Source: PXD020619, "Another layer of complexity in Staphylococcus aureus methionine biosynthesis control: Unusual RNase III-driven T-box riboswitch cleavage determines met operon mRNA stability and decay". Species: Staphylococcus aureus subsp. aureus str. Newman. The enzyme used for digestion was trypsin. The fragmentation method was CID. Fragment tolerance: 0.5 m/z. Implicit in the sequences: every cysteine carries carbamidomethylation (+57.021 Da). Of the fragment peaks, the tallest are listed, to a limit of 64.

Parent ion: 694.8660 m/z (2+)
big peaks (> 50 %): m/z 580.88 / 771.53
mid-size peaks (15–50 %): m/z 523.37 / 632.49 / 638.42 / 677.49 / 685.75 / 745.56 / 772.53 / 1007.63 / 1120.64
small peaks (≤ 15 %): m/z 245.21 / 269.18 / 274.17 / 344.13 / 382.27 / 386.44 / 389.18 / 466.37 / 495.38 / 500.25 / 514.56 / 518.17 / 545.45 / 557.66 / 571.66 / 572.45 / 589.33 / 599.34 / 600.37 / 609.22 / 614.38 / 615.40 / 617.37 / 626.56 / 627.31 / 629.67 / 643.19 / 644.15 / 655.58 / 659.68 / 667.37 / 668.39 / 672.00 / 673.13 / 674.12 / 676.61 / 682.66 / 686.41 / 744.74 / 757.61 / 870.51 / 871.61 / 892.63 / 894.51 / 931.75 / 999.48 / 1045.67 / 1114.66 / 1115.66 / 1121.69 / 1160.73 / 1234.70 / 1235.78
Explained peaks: 269.18 is y2, 382.27 is y3, 495.38 is y4, 632.49 is y5, 745.56 is y6, 931.75 is y8, 466.37 is y8^2+, 1045.67 is y9, 523.37 is y9^2+, 1160.73 is y10, 580.88 is y10^2+, 638.42 is y11^2+, 344.13 is b3, 894.51 is b8, 1007.63 is b9, 1120.64 is b10, 1234.70 is b11, 614.38 is y5-18, 627.31 is b6-17, 685.75 is prec-18^2+, 1121.69 is b10 iso1, 1235.78 is b11 iso1
Suggested sequence: IDDNGELHLLNK(+8) (prob. 0.99)
PTMs: a heavy SILAC label on K12
Elemental formula: C53[13C]6H97N15[15N]2O21
Bond coverage: 10 of 11
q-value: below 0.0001
Protein: Uncharacterized protein SAV1921 (SAV1921, Q99SW6)
Organism: Staphylococcus aureus
Order taken from the database: G5-E6